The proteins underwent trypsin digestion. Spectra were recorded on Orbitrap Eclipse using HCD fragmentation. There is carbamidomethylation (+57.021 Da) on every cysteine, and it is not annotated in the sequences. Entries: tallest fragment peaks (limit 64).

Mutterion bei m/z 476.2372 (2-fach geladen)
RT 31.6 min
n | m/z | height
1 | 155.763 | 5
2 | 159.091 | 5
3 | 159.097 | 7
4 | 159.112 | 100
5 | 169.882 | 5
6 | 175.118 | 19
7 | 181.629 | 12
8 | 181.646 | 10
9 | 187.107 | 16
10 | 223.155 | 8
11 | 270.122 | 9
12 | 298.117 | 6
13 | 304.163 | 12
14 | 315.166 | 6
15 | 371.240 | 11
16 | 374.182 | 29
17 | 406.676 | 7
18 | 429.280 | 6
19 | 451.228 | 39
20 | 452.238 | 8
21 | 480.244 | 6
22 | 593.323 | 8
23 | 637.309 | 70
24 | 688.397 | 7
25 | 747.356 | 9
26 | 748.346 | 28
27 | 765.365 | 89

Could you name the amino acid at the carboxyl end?
Arginine [R].

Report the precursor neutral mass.
950.460 Da, where the mass equals 2 times (m/z − 1.00728).

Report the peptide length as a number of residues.
7 amino acid residues.

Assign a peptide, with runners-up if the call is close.
1. SVQWFER (confidence 0.99)

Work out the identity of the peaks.
ion	m/z
y1	175.12
y2	304.16
y3	451.23
y4	637.31
y5	765.37
b2	187.11
b3	315.17
y5-H2O	747.36
y5-NH3	748.35
y5-H2O 2+	374.18
a2	159.11
imm W	159.09

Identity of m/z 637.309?
Peak at m/z 637.309, assigned y4: the last 4 residues (WFER), charge 1+.

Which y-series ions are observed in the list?
y1, y2, y3, y4 and y5.